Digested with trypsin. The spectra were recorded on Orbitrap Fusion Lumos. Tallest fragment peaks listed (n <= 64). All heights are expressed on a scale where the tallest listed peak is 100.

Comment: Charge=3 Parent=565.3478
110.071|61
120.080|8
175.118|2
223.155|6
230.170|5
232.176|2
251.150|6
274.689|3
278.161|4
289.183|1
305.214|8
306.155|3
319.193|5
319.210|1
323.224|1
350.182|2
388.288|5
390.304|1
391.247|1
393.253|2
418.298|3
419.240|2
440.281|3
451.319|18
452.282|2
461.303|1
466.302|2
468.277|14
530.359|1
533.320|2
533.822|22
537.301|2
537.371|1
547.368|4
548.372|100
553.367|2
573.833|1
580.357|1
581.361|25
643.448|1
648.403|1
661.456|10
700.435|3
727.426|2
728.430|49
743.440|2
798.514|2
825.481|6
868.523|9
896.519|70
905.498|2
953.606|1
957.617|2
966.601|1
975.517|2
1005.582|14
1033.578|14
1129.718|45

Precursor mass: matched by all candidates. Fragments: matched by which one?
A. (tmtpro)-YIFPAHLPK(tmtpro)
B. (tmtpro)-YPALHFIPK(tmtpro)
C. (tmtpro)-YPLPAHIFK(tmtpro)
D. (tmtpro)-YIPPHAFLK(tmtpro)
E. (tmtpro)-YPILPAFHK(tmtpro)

Result: A, (tmtpro)-YIFPAHLPK(tmtpro).

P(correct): 0.99
Marked peaks: imm H at 110.071, imm F at 120.080, HL-CO internal at 223.155, HL internal at 251.150, y2^2+ at 274.689, tag ion at 305.214, PAH internal at 306.155, y4-NH3^2+ at 391.247, PAHL internal at 419.240, a1 at 440.281, y1 at 451.319, b1 at 468.277, y2-H2O at 530.359, y2 at 548.372, a2 at 553.367, b7^2+ at 573.833, b2 at 581.361, y3-H2O at 643.448, y3 at 661.456, a3 at 700.435, b3 at 728.430, y4 at 798.514, b4 at 825.481, a5 at 868.523, b5 at 896.519, y6 at 966.601, a6 at 1005.582, b6 at 1033.578